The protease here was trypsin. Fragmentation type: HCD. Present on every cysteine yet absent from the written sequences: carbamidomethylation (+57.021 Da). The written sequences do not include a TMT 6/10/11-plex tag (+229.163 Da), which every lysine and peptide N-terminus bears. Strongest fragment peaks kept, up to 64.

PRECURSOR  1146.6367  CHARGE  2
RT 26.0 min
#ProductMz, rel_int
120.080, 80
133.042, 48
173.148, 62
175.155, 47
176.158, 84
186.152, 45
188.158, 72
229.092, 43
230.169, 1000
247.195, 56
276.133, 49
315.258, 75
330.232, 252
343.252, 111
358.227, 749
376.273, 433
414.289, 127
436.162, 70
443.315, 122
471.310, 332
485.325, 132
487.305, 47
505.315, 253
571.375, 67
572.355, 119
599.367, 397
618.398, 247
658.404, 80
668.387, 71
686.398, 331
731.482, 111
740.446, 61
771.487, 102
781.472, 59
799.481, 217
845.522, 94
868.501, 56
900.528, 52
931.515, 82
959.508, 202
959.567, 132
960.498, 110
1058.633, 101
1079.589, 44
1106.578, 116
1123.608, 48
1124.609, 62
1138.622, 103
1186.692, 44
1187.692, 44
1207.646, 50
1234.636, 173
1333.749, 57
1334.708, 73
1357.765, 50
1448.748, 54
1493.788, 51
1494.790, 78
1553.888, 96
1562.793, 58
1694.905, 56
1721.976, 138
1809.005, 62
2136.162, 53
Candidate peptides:
  QIQSLCFQVNNLLEK, 99%
Chemical formula: C96[13C]8H172N24[15N]2O29S; Matched intensity: 75%; Backbone bonds with an ion: 14 of 14; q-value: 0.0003; Measured neutral mass: 2291.259 Da
Ions assigned:
mz,ion
120.080,immonium F
133.042,immonium C(cam)
229.092,internal-NN
230.169,cleaved tag
276.133,internal-FQ
330.232,a1
358.227,b1
376.273,y1
436.162,internal-CFQ
443.315,a2
471.310,b2
487.305,y2-H2O
505.315,y2
571.375,a3
599.367,b3
618.398,y3
658.404,a4
668.387,b4-H2O
686.398,b4
731.482,y4
771.487,a5
781.472,b5-H2O
799.481,b5
845.522,y5
931.515,a6
959.508,b6
959.567,y6
1058.633,y7
1106.578,b7
1186.692,y8
1187.692,y8 isotope
1234.636,b8
1333.749,y9
1493.788,y10
1494.790,y10 isotope